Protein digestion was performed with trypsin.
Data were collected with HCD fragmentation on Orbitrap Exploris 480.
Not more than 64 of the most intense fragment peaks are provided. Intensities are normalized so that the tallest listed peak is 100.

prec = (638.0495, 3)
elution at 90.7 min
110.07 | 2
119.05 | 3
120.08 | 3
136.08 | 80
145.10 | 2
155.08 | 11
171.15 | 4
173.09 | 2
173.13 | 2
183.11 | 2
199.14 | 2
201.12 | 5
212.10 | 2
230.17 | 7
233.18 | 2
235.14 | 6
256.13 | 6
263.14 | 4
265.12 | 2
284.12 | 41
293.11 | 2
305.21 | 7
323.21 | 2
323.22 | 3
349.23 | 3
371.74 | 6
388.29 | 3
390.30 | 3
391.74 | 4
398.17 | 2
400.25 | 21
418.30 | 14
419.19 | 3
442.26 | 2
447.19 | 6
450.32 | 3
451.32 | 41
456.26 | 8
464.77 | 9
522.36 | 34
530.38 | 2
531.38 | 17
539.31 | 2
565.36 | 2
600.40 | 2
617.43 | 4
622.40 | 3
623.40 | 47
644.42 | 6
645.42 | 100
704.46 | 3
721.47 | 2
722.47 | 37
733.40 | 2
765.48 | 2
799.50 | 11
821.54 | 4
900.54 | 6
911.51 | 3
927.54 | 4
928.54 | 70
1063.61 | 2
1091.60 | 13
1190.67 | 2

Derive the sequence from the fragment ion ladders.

Precursor: m/z 638.0495; charge: 3+; neutral mass: 1911.127 Da.

y ions in order from the C-terminus, measured from water plus a proton (19.018):
y1 451.32: +432.30 = K(+304.21)
y2 522.36: +71.04 = A
y3 623.40: +101.04 = T
y4 722.47: +99.07 = V
y5 821.54: +99.07 = V
Remaining mass between the last y ion and MH+: 1090.59 = residues not identified by this step

With a proton (1.007) as the starting point, the b ladder from the N-terminus reads:
b1 418.30: +417.29 = L/I with the terminal +304.21
b2 531.38: +113.08 = L/I
b3 645.42: +114.04 = N
b5 799.50: +154.08 = possibly G + P
b6 928.54: +129.04 = E
b7 1091.60: +163.06 = Y
b8 1190.67: +99.07 = V

Reading, N- to C-terminus: [TMTpro]-LLN[154.08 Da]EYVVTAK[TMTpro] (unresolved stretches are given as masses). Any L could be I.

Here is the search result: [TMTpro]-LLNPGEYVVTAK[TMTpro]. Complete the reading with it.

PG weighs 154.074, for the gap of 154.08.
The whole peptide comes to 1911.133 Da, against 1911.127 measured.

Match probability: 99%
Identified fragments: 451.32 y1; 522.36 y2; 623.40 y3; 722.47 y4; 821.54 y5; 418.30 b1; 531.38 b2; 645.42 b3; 799.50 b5; 928.54 b6; 1091.60 b7; 1190.67 b8; 704.46 y4-H2O; 911.51 b6-NH3; 390.30 a1; 617.43 a3; 900.54 a6; 1063.61 a7; 145.10 internal-TA-CO; 155.08 internal-PG; 171.15 internal-VV-CO; 173.09 internal-TA; 173.13 internal-VT-CO; 183.11 internal-VT-H2O; 199.14 internal-VV; 201.12 internal-VT; 212.10 internal-NP; 235.14 internal-YV-CO; 263.14 internal-YV; 265.12 internal-EY-CO; 284.12 internal-PGE; 293.11 internal-EY; 398.17 internal-NPGE; 447.19 internal-PGEY; 136.08 imm. Y; 305.21 intact tag